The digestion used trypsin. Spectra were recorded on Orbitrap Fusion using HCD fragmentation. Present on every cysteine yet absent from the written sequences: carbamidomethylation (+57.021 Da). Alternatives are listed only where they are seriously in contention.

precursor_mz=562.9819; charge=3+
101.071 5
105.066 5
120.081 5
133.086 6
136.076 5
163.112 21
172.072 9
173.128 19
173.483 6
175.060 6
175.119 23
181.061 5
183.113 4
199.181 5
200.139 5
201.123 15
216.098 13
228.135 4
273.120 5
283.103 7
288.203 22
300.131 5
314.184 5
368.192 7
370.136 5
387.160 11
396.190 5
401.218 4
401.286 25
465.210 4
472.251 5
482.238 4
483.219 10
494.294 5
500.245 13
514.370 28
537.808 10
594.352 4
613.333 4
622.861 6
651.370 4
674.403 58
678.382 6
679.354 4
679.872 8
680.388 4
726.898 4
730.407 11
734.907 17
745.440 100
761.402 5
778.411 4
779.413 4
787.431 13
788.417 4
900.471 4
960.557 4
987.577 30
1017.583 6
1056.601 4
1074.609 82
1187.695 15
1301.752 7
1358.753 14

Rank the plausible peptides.
ISQGNISK(+114.04)ACLILR
Conf.: 0.99

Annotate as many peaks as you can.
{"imm. Q": 101.071, "internal GN": 172.072, "a2": 173.128, "y1": 175.119, "b2-H2O": 183.113, "internal NI-CO": 200.139, "b2": 201.123, "internal SQ": 216.098, "internal NI": 228.135, "internal SQG": 273.120, "y2": 288.203, "internal QGN": 300.131, "internal K(+114.04)A": 314.184, "b4-H2O": 368.192, "internal SQGN": 387.160, "internal SK(+114.04)A": 401.218, "y3": 401.286, "a5": 472.251, "b5-H2O": 482.238, "b5-NH3": 483.219, "y7(2+)": 494.294, "b5": 500.245, "y4": 514.370, "y8(2+)": 537.808, "y9(2+)": 594.352, "b6": 613.333, "y10(2+)": 651.370, "y5": 674.403, "y11(2+)": 679.872, "y12-H2O(2+)": 734.907, "y6": 745.440, "y13-H2O(2+)": 778.411, "y13(2+)": 787.431, "y7": 987.577, "y8-H2O": 1056.601, "y8": 1074.609, "y9": 1187.695, "y10": 1301.752, "y11": 1358.753}

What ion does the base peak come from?
m/z 745.440 = y6; the last 6 residues (ACLILR), charge 1+.